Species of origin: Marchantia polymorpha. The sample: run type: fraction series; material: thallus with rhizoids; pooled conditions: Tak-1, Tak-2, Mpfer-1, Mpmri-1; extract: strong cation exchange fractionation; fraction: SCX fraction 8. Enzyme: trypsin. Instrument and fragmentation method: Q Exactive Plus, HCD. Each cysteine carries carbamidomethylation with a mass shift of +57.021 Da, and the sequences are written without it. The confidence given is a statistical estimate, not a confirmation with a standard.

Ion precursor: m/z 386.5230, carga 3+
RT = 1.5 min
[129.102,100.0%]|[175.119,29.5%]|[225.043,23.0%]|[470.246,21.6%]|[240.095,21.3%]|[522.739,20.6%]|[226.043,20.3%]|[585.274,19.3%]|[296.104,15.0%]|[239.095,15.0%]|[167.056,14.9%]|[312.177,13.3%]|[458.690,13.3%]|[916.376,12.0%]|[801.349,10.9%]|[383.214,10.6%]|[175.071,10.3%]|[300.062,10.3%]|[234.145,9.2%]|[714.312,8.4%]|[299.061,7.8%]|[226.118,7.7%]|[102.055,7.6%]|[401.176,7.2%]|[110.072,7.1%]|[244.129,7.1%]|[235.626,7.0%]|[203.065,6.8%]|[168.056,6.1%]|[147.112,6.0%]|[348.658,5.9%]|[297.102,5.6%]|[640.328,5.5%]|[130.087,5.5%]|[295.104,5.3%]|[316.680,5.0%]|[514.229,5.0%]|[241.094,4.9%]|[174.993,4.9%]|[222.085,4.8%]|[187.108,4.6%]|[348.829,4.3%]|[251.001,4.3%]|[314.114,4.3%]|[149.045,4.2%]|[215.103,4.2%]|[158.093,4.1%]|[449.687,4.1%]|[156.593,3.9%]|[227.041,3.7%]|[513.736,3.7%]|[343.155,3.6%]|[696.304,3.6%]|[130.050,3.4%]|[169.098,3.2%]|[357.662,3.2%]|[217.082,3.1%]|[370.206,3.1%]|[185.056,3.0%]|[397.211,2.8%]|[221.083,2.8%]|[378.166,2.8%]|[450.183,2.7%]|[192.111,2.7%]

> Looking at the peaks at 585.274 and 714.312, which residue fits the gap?
A residue mass of 129.043, that of glutamate (E), matches the observed gap of 129.038.

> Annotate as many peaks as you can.
  175.119 y1
  312.177 y2
  156.593 y2^2+
  383.214 y3
  192.111 y3^2+
  470.246 y4
  235.626 y4^2+
  585.274 y5
  714.312 y6
  357.662 y6^2+
  801.349 y7
  401.176 y7^2+
  916.376 y8
  458.690 y8^2+
  522.739 y9^2+
  348.829 y9^3+
  158.093 y1-NH3
  696.304 y6-H2O
  348.658 y6-H2O^2+
  449.687 y8-H2O^2+
  450.183 y8-NH3^2+
  513.736 y9-H2O^2+
  514.229 y9-NH3^2+
  102.055 Imm-E
  110.072 Imm-H

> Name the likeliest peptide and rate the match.
  IKDSEDSAHR: 99%